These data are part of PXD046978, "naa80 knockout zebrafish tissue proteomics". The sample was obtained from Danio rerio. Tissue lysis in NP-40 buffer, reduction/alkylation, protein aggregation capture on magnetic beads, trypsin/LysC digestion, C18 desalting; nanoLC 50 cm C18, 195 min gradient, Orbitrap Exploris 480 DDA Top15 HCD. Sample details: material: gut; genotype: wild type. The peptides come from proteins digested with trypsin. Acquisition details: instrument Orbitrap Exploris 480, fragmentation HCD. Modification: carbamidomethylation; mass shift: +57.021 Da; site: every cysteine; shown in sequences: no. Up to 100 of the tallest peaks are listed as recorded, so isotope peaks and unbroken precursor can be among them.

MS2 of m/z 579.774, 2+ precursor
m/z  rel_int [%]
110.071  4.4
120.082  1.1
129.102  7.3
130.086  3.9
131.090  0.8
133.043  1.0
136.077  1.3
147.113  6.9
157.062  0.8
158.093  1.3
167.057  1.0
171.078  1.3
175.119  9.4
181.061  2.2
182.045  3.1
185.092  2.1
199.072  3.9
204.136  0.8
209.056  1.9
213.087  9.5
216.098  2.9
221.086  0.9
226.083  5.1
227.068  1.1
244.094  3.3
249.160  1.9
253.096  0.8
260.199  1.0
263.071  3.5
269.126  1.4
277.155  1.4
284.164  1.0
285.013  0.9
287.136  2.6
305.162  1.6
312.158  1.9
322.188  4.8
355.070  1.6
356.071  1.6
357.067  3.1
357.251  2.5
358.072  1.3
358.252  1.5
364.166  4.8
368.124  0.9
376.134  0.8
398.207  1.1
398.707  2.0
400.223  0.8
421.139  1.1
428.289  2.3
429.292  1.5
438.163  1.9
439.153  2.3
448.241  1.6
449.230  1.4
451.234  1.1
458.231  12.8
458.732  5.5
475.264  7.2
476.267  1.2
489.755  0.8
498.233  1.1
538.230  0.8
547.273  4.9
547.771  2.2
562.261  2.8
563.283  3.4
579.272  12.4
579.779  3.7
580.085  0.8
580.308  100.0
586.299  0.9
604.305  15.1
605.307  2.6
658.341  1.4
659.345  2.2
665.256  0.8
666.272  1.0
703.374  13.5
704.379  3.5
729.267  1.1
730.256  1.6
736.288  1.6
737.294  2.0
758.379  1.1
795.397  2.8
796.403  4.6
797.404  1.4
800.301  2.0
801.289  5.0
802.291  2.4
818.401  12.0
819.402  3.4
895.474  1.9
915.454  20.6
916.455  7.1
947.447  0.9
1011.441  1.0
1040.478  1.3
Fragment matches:
y1-NH3	158.093
y1	175.119
int PD-CO	185.092
int PD	213.087
a2	216.098
b2-H2O	226.083
b2-NH3	227.068
b2	244.094
int PDV	312.158
b4-H2O	438.163
y8-H2O^2+	449.230
y8^2+	458.231
y8^2+ isotope	458.732
y4	475.264
y4 isotope	476.267
y5-H2O	586.299
y5	604.305
y5 isotope	605.307
b6-H2O	666.272
y6	703.374
y6 isotope	704.379
y7	818.401
y7 isotope	819.402
y8	915.454
y8 isotope	916.455
Best candidate: ENPDVESNVR
Est. probability: 99%
Close rivals: none found
PTMs: none | Chemical formula: C46H75N15O20 | Calculated mass: 1157.5313 Da | Intensity explained: 36% | Backbone bonds with an ion: 6 of 9 | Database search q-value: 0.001 | Species: Danio rerio | Observed mass: 1157.533 Da | Residues whose order the peaks leave open: E1-N2, S7-V9
Probable second peptide in the scan: DM(+15.99)VHDDAPLK (2+, m/z 578.77): y1 147.113, y2 260.199, b2 263.071, y3 357.251, y4 428.289, y6 658.341, y7 795.397